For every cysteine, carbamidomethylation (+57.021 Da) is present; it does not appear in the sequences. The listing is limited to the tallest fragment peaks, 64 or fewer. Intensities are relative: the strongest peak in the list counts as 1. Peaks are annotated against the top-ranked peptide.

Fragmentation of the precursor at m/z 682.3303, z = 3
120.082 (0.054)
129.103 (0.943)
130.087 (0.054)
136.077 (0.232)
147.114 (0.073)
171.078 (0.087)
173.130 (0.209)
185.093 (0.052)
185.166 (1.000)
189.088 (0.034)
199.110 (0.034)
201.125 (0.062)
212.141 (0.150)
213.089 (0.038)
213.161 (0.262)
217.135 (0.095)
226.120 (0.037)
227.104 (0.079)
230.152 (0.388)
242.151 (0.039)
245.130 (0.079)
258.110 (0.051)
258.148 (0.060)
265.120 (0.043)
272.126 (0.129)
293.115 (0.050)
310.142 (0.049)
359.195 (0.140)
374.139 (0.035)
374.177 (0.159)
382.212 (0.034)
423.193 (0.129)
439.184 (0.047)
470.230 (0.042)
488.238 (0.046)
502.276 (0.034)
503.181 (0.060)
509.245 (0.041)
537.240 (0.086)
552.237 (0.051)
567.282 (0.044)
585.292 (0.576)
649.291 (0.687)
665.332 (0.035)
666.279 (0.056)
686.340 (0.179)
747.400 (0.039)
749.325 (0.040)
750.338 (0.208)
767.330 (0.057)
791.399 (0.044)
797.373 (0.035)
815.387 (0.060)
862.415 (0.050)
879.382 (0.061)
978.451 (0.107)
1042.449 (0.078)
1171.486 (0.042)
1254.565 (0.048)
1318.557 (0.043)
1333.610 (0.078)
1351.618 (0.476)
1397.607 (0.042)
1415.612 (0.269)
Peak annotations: 147.114 y1 +K, 423.193 y3 +M(ox)E, 552.237 y4 +E, 649.291 y5 +P, 750.338 y6 +T, 879.382 y7 +E, 1042.449 y8 +Y, 1171.486 y9 +E, 1318.557 y10 +F, 1415.612 y11 +P, 213.161 b2 +VL, 502.276 b9²⁺, 129.103 y1-H2O, 130.087 y1-NH3, 258.148 y2-H2O, 359.195 y3-CH4SO, 488.238 y4-CH4SO, 585.292 y5-CH4SO, 686.340 y6-CH4SO, 815.387 y7-CH4SO, 978.451 y8-CH4SO, 1254.565 y10-CH4SO, 1351.618 y11-CH4SO, 1397.607 y11-H2O, 185.166 a2, 374.139 int. PEM(ox), 503.181 int. PEM(ox)E, 537.240 int. PFEY, 666.279 int. PFEYE, 767.330 int. PFEYET, 120.082 imm. F, 136.077 imm. Y
Hits:
1. VLSTTKPFEYETPEM(ox)EK: confident
Calculated monoisotopic mass: 2043.9711 Da | Error: -1.0 ppm | Share of listed intensity explained: 72% | Backbone bonds with an ion: 11 of 16 | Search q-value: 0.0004 | Taxon: Homo sapiens | Order not shown by the fragments: V1-L2, S3-K6, M15-E16

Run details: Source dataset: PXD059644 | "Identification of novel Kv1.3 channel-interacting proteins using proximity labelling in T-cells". The sample originates from Homo sapiens. Recorded for this sample: strain: Jurkat clone E6-1; material: cells; medium: RPMI-1640 with 10% FBS. Enzyme: trypsin. The instrument in this experiment was Q Exactive. The software merged each recognised isotope cluster into one peak at charge 1.